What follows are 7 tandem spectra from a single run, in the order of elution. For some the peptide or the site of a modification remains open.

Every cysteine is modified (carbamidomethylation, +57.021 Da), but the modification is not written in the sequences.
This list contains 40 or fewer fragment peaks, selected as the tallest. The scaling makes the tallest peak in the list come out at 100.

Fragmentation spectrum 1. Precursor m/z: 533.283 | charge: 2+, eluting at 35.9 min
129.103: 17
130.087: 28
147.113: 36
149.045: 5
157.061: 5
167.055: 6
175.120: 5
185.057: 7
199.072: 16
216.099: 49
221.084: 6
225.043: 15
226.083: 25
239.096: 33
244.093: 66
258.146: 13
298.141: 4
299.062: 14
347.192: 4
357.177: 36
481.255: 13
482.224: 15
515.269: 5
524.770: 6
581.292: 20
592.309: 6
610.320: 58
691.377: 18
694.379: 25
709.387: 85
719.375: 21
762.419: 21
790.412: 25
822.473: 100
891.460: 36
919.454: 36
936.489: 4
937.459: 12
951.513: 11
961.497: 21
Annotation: none
ID: none found
Precursor neutral mass: 1064.551 Da

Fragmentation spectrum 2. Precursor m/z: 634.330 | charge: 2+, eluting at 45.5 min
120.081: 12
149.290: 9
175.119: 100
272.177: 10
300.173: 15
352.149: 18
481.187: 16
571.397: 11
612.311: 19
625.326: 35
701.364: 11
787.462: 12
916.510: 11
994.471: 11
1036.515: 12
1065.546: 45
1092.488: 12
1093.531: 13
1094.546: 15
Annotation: 175.119 [y1 +R], 571.397 [y5], 787.462 [y7 +SE], 916.510 [y8 +E], 352.149 [b3 +LTD(+21.98)], 481.187 [b4 +E], 994.471 [b9], 1093.531 [b10 +V], 1065.546 [a10], 625.326 [precursor-H2O++]
ID: LTDESEIALVR plus a sodium ion in place of a proton (+21.982 Da), site not determined
Certainty: probable, 90%
Other candidates: none found
Protein match: Arginine--tRNA ligase (argS, Q57DN0)
Precursor neutral mass: 1266.645 Da

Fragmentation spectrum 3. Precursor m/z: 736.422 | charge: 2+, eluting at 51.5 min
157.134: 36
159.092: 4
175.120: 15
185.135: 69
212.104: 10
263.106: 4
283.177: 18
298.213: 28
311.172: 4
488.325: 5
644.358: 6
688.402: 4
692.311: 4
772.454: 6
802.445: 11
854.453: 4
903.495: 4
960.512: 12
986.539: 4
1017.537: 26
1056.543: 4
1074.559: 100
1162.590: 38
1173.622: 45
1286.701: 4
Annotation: 175.120 [y1 +R], 488.325 [y4 +SLI], 688.402 [y6 +AE], 802.445 [y7 +N], 903.495 [y8 +T], 960.512 [y9 +G], 1017.537 [y10 +G], 1074.559 [y11 +G], 1173.622 [y12 +V], 1286.701 [y13 +I], 298.213 [b3 +AII], 1056.543 [y11-H2O], 157.134 [a2]
ID: AIIVGGGTNAESLIR at M+1
Certainty: confident, 99%
Other candidates: none found
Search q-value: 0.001
Protein match: Bacterial sugar transferase (BruAb1_0796, Q57DX0)
Precursor neutral mass: 1470.829 Da (M+1 peak)

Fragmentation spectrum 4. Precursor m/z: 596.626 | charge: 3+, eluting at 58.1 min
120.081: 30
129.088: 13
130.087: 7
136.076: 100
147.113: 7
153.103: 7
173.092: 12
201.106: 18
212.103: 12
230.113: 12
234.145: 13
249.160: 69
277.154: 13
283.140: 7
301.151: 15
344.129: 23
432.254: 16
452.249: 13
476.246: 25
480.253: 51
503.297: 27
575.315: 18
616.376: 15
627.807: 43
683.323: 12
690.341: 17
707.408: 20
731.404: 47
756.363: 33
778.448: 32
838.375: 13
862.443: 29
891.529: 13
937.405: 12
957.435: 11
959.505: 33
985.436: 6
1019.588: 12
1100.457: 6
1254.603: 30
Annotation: none
ID: unidentified
Precursor neutral mass: 1786.856 Da

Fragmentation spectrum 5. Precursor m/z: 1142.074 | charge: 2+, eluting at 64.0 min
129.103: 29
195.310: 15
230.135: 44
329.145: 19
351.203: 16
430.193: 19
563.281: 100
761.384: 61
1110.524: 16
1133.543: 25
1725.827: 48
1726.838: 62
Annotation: 351.203 [y3 +GFK], 563.281 [y5 +PN(+0.98)], 761.384 [y7 +PT], 1110.524 [y9 +YW], 329.145 [b3 +AEQ], 430.193 [b4 +T], 129.103 [y1-H2O]
ID: AEQTKPIELYYWPTPN(+0.98)GFK
Certainty: probable, 90%
Other candidates: none found
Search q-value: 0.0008
Protein match: Glutathione S-transferase family protein (BruAb1_0645, Q57EB4)
Precursor neutral mass: 2282.133 Da

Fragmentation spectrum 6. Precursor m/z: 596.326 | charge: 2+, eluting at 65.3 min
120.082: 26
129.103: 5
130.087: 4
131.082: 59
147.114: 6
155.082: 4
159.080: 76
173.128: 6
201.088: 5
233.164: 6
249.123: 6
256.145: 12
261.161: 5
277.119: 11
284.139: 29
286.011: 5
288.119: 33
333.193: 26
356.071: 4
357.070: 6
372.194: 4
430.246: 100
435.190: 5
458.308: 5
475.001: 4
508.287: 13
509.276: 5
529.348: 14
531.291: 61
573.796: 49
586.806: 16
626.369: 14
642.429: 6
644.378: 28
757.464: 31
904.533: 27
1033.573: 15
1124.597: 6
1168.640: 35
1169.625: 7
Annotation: 147.114 [y1 +K], 333.193 [y2 +W], 430.246 [y3 +P], 531.291 [y4 +T], 644.378 [y5 +L], 757.464 [y6 +L], 904.533 [y7 +F], 1033.573 [y8 +E], 288.119 [b3 +SAE], 435.190 [b4 +F], 129.103 [y1-H2O], 130.087 [y1-NH3], 626.369 [y5-H2O], 508.287 [y8-H2O++], 131.082 [a2], 201.088 [internal AE], 233.164 [internal FL-CO], 249.123 [internal EF-CO], 256.145 [internal PW-CO], 261.161 [internal FL], 277.119 [internal EF], 284.139 [internal PW], 120.082 [Imm-F]
ID: SAEFLLTPWK
Certainty: confident, 99%
Other candidates: none found
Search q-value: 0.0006
Protein match: Metal-binding protein (BruAb1_0790, Q57DX6)
Precursor neutral mass: 1190.637 Da
Cleavage: one end was not made by the enzyme

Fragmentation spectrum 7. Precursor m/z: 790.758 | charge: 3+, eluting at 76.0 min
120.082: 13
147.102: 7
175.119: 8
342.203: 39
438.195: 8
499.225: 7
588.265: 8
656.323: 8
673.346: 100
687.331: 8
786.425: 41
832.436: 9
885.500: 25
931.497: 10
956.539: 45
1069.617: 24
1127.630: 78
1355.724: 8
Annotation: 175.119 [y1 +R], 673.346 [y6], 786.425 [y7 +I], 885.500 [y8 +V], 956.539 [y9 +A], 1069.617 [y10 +L], 588.265 [b7], 687.331 [b8 +V], 656.323 [y6-NH3]
ID: ASTDAAAVVTGADAVLAVIPAQAMR at M+1
Certainty: probable, 90%
Other candidates: none found
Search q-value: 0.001
Protein match: Glycerol-3-phosphate dehydrogenase [NAD(P)+] (gpsA, Q57B06)
Precursor neutral mass: 2369.252 Da (M+1 peak)

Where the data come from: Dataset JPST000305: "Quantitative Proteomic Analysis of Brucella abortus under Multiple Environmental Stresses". The sample was sourced from Brucella abortus. Cells were washed, sonicated in lysis buffer, then proteins were reduced, alkylated and trypsin-digested in solution. Nano-LC C18, 195 min gradient, Q Exactive HF, data-dependent top-15 HCD, label-free quantification with Proteome Discoverer/SEQUEST. Digestion protease: trypsin.